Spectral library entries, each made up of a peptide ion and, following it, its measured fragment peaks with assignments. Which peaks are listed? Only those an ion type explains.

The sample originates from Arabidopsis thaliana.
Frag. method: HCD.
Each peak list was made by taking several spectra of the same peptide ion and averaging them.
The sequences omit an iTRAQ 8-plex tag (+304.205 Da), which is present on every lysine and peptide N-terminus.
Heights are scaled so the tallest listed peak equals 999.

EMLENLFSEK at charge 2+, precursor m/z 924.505
357.173 70 LEN internal
406.257 92 a1
434.250 999 b1
451.311 179 y1
537.291 160 a2
565.293 472 b2
650.382 103 a3
667.378 67 y3
678.373 276 b3
807.411 307 b4
921.456 399 b5
1034.548 105 b6
P(correct): 0.99

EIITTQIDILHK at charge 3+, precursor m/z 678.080
101.071 86 imm. Q
102.055 217 imm. E
110.071 999 imm. H
294.691 203 y2++
305.211 140 tag ion
434.252 528 b1
451.315 612 y1
519.339 95 a2
547.337 525 b2
588.372 162 y2
660.417 299 b3
743.455 98 y10++
990.586 71 b6
P(correct): 0.99

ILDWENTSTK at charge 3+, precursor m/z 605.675
102.054 216 imm. E
159.090 999 imm. W
305.208 209 tag ion
418.291 639 b1
451.308 607 y1
531.373 120 b2
552.357 195 y2
646.399 878 b3
647.394 118 b3 isotope
832.476 133 b4
P(correct): 0.99

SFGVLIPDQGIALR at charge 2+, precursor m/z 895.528
175.118 468 y1
299.172 103 QGI internal
341.144 141 PDQ internal
342.214 90 y3-NH3
392.241 228 b1
398.166 202 PDQG internal
511.248 109 PDQGI internal
596.330 418 b3
640.378 167 y6-NH3
657.402 999 y6
667.403 196 a4
695.400 325 b4
808.482 247 b5
869.482 371 y8
P(correct): 0.99

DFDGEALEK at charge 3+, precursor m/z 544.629
102.055 620 imm. E
305.209 227 tag ion
420.236 999 b1
451.314 729 y1
539.310 101 a2
562.347 152 y2-H2O
567.309 140 b2
580.362 268 y2
682.334 362 b3
739.358 245 b4
840.408 85 a5
868.412 132 b5
P(correct): 0.99